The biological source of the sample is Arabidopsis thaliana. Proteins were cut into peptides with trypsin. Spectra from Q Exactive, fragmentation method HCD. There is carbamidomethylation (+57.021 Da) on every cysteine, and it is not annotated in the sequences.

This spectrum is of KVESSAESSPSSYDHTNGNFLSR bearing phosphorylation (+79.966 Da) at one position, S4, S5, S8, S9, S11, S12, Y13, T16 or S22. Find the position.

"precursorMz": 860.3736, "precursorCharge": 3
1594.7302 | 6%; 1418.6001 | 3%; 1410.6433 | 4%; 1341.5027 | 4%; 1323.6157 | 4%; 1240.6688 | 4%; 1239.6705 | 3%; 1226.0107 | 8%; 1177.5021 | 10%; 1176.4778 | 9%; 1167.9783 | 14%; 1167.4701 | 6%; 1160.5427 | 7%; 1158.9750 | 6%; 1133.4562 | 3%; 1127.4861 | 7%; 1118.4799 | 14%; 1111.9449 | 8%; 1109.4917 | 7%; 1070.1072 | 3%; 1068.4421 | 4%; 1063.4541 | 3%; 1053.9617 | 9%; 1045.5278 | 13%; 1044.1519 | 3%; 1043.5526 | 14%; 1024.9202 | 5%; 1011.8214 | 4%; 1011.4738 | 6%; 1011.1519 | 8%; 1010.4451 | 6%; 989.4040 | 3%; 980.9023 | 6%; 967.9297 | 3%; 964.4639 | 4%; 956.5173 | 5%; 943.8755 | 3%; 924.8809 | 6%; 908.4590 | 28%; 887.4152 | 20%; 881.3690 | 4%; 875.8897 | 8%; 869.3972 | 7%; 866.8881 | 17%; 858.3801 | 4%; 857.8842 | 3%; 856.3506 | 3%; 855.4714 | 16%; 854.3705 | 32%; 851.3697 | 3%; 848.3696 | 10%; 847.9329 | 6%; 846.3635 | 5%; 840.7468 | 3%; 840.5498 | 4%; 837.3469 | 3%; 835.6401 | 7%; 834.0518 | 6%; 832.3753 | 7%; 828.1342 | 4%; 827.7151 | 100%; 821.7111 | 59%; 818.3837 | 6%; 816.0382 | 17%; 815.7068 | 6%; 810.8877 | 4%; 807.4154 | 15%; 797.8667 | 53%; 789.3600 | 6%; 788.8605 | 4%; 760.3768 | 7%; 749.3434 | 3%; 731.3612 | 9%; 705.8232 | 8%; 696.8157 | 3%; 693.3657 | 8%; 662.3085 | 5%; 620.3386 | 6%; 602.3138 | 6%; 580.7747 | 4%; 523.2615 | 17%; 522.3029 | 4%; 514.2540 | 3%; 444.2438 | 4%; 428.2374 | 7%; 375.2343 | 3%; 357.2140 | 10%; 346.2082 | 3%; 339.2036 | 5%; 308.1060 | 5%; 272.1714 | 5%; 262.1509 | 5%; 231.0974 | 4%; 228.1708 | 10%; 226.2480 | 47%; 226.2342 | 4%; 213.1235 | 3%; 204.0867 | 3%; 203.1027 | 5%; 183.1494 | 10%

A fit to b8 at 818.3837 and y15^2 at 881.3690 is obtained with S9 and not with S8. When tested against y13^2 at 749.3434, y14^2 at 797.8667 and y14 at 1594.7302, the placement at S9 holds and the placement at S11 does not. S9 fits y12^2 at 705.8232, y14^2 at 797.8667 and y14 at 1594.7302; the alternative, S12, fails to. Modified at S9: KVESSAESS[Phospho]PSSYDHTNGNFLSR.

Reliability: 99%
Labelled peaks: 228.1708 -> b2 | 262.1509 -> y2 | 339.2036 -> b3-18 | 357.2140 -> b3 | 375.2343 -> y3 | 444.2438 -> b4 | 514.2540 -> b5-17 | 522.3029 -> y4 | 523.2615 -> y9^2 | 580.7747 -> y10^2 | 602.3138 -> b6 | 662.3085 -> y11^2 | 693.3657 -> y6 | 696.8157 -> y12-18^2 | 705.8232 -> y12^2 | 731.3612 -> b7 | 749.3434 -> y13^2 | 788.8605 -> y14-18^2 | 789.3600 -> y14-17^2 | 797.8667 -> y14^2 | 807.4154 -> y7 | 818.3837 -> b8 | 827.7151 -> precursor-98^3 | 832.3753 -> y15-98^2 | 854.3705 -> precursor-18^3 | 875.8897 -> y16-98^2 | 881.3690 -> y15^2 | 887.4152 -> b9-98 | 908.4590 -> y8 | 924.8809 -> y16^2 | 943.8755 -> b17^2 | 980.9023 -> y17-17^2 | 989.4040 -> y17^2 | 1024.9202 -> y18^2 | 1045.5278 -> y9 | 1053.9617 -> b20-98^2 | 1068.4421 -> y19^2 | 1111.9449 -> y20^2 | 1127.4861 -> y21-98^2 | 1160.5427 -> y10 | 1167.4701 -> y21-18^2 | 1167.9783 -> y21-18^2 13C | 1176.4778 -> y21^2 | 1226.0107 -> y22^2 | 1323.6157 -> y11 | 1410.6433 -> y12 | 1594.7302 -> y14